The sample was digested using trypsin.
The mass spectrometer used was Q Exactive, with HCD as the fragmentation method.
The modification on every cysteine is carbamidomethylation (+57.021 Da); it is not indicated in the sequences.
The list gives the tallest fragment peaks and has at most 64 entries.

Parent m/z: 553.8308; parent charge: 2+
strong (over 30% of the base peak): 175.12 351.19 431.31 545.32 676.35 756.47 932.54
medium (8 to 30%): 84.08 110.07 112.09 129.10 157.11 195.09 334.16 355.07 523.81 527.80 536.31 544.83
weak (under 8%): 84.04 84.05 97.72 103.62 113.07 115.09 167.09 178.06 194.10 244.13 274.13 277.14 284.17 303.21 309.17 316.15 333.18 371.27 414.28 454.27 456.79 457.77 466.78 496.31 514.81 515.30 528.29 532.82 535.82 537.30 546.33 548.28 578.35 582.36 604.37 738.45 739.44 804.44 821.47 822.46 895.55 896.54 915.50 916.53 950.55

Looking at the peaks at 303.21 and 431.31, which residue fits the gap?
For a gap of 128.10, the match is lysine (K), with residue mass 128.09.

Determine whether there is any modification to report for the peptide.
None.

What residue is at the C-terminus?
It is arginine (R).

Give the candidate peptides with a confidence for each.
GHRPLDKKR (confident)

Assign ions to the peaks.
mz,ion
676.35,b(6)
175.12,y(1)
431.31,y(3)
545.32,prec-NH3 2+
756.47,y(6)
932.54,b(8)
351.19,b(3)
195.09,b(2)
544.83,prec-H2O 2+
334.16,b(3)-NH3
110.07,imm(H)
112.09,imm(R-NH3)
157.11,y(1)-H2O
84.08,imm(K-NH3)
895.55,y(7)-NH3
466.78,b(8) 2+
739.44,y(6)-NH3
804.44,b(7)
738.45,y(6)-H2O
414.28,y(3)-NH3
456.79,y(7) 2+
167.09,a(2)
457.77,b(8)-H2O 2+
303.21,y(2)
546.33,y(4)
333.18,b(3)-H2O
582.36,PLDKK internal
244.13,DK internal
454.27,PLDK internal

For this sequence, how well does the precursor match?
m/z calculated: 553.8307. Resulting error: +0.2 ppm.

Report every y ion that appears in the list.
y1, y2, y3, y4, y6 and y7.